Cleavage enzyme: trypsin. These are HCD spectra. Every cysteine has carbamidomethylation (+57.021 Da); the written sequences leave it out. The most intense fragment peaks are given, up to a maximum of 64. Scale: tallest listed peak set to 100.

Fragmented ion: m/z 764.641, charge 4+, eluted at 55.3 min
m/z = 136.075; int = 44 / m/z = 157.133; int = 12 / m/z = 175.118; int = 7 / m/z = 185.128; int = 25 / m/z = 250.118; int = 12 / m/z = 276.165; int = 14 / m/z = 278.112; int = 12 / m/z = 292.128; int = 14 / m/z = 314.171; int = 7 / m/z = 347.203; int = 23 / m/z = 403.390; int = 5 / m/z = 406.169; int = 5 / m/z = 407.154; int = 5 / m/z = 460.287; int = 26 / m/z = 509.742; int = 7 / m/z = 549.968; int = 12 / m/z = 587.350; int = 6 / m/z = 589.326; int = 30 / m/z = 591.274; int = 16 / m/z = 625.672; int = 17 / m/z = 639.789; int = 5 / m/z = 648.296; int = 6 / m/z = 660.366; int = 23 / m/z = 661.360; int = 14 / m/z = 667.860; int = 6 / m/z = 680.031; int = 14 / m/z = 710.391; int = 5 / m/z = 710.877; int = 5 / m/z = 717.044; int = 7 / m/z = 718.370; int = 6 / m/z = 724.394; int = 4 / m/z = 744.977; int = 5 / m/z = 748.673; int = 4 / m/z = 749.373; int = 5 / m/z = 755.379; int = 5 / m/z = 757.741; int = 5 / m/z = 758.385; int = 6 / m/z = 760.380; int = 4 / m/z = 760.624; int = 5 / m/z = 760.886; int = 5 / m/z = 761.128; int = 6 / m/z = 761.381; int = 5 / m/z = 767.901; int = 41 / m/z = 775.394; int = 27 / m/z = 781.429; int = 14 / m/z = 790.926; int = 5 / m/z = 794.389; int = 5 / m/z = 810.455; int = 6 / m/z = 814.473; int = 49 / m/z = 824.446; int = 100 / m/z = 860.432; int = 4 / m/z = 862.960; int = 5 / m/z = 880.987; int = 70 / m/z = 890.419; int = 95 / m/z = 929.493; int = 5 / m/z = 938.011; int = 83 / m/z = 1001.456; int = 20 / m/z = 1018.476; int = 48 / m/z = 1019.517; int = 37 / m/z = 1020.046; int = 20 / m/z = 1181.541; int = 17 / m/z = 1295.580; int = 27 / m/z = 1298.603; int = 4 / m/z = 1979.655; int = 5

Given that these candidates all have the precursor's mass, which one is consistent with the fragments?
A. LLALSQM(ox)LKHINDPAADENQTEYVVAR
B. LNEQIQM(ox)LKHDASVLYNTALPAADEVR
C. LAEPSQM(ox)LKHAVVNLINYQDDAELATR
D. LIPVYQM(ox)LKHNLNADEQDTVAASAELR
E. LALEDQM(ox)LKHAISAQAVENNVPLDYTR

LAEPSQM(ox)LKHAVVNLINYQDDAELATR (C).

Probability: 0.99
Assignments: 136.08 imm(Y), 157.13 a2, 175.12 y1, 185.13 b2, 250.12 NY-28 internal, 276.17 y2, 278.11 NY internal, 292.13 YQ internal, 314.17 b3, 347.20 y3, 406.17 NYQ internal, 407.15 YQD internal, 460.29 y4, 509.74 y9^2, 549.97 b15^3, 589.33 y5, 591.27 y10^2, 625.67 b17^3, 639.79 y11-17^2, 648.30 y11^2, 660.37 y6, 680.03 b18^3, 710.88 b13^2, 760.38 p-17^4, 761.38 y13^2, 767.90 b14^2, 775.39 y7, 824.45 b15^2, 880.99 b16^2, 890.42 y8, 929.49 b17-17^2, 938.01 b17^2, 1001.46 y9-17, 1018.48 y9, 1181.54 y10, 1295.58 y11